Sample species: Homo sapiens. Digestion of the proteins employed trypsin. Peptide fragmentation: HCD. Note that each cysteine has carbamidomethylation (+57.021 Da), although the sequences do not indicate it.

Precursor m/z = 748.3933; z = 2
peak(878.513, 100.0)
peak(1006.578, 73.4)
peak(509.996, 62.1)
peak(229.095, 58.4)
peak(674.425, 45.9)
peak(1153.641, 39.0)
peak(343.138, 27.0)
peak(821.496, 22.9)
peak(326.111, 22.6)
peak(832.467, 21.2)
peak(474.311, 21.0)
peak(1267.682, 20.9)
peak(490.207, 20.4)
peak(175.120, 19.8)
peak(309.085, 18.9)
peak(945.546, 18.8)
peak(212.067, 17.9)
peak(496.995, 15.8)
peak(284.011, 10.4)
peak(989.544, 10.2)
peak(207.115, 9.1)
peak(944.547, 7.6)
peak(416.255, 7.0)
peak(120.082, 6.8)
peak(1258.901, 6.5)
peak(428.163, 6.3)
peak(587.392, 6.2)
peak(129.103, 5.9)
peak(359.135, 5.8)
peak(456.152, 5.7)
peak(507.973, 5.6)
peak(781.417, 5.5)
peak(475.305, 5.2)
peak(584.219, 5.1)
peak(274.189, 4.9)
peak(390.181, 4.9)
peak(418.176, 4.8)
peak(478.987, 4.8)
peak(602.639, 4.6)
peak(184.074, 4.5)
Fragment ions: 175.120 [y(1) +R], 274.189 [y(2) +V], 474.311 [y(4) +SI], 587.392 [y(5) +L], 674.425 [y(6) +S], 821.496 [y(7) +F], 878.513 [y(8) +G], 1006.578 [y(9) +Q], 1153.641 [y(10) +F], 1267.682 [y(11) +N], 229.095 [b(2) +NN], 343.138 [b(3) +N], 490.207 [b(4) +F], 989.544 [y(9)-NH3], 212.067 [b(2)-NH3], 326.111 [b(3)-NH3], 390.181 [int(NFQ)], 120.082 [F immonium]
Shortlist:
- NNNFQGFSLSIVR | 99%
Calculated mass: 1494.7579 Da
Intensity explained: 68%
Cleavages seen: 10 of 12
From protein: Dual specificity tyrosine-phosphorylation-regulated kinase 4 (DYRK4, Q9NR20)
Residues: 196-208
Stretches of unproven order: S10-I11